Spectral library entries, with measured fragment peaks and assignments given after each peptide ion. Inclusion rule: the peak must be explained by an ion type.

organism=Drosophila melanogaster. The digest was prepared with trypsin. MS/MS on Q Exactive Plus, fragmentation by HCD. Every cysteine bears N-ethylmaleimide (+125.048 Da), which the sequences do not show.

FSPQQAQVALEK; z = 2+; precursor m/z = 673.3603
101.071 6 immonium Q
102.055 4 immonium E
120.081 43 immonium F
129.102 27 y1-H2O
130.087 6 y1-NH3
147.113 15 y1
157.097 3 int SP-CO
185.092 4 int SP
198.124 6 int PQ-CO
207.113 14 a2
226.119 24 int PQ
235.108 9 b2
258.145 6 y2-H2O
276.156 8 y2
354.178 7 int PQQ
389.240 5 y3
460.277 5 y4
498.777 4 y9-H2O 2+
547.797 14 y10-NH3 2+
556.310 100 y10 2+
559.344 4 y5
599.827 6 y11 2+
664.354 3 p-H2O 2+
687.402 5 y6
758.441 14 y7
869.475 5 y8-NH3
886.500 21 y8
997.535 3 y9-NH3
1014.559 4 y9
1111.611 12 y10
Assignment confidence: confident